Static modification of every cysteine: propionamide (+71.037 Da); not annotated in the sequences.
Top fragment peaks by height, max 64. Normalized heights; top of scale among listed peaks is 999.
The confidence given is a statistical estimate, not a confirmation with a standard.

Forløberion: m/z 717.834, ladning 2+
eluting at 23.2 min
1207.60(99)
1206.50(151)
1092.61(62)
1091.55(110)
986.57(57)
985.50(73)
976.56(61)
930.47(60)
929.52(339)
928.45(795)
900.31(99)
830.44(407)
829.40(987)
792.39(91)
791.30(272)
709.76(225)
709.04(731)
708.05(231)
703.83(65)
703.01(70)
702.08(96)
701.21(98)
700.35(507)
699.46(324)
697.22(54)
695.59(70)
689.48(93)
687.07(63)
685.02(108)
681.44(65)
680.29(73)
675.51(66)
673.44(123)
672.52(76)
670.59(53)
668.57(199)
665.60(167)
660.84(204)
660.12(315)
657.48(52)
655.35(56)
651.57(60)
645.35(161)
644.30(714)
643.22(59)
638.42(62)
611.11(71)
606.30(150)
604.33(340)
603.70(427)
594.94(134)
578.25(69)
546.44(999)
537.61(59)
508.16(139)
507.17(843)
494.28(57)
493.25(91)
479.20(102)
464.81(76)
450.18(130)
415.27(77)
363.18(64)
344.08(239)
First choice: DIDYVNAHGSSTR
ID confidence: high
Modifications: none; Chemical formula: C59H91N19O23; Share of listed intensity explained: 69%; Cleavages seen: 8 of 12
Annotated peaks: 344.08 b3+, 363.18 y3+, 415.27 y8++, 450.18 y4+, 479.20 a4+, 493.25 b9++, 507.17 b4+ or y5+, 546.44 y10++, 578.25 a5+, 594.94 y11-H2O++, 603.70 y11++, 606.30 b5+, 644.30 y6+, 645.35 y6+ 13C, 660.12 y12++, 697.22 y7-H2O+, 709.04 prec-H2O++, 709.76 prec-NH3++, 791.30 b7+, 792.39 b7+ 13C, 829.40 y8+, 830.44 y8+ 13C, 928.45 y9+, 929.52 y9+ 13C, 985.50 b9+, 986.57 b9+ 13C, 1091.55 y10+, 1092.61 y10+ 13C, 1206.50 y11+, 1207.60 y11+ 13C

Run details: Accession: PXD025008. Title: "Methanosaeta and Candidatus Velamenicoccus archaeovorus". Experimental condition: run type: fraction series; organism: Methanosaeta and Candidatus Velamenicoccus archaeovorus (enrichment culture); material: cells; medium: methanogenic medium with limonene as carbon source; extract: 10 000 S pellet (10kS cells); fraction: gel slice 02. The protein sample was treated with trypsin for digestion. The peptide ions were fragmented by CID; the mass spectrometer was LTQ Orbitrap Velos. Fragment m/z values are accurate only to about 0.5.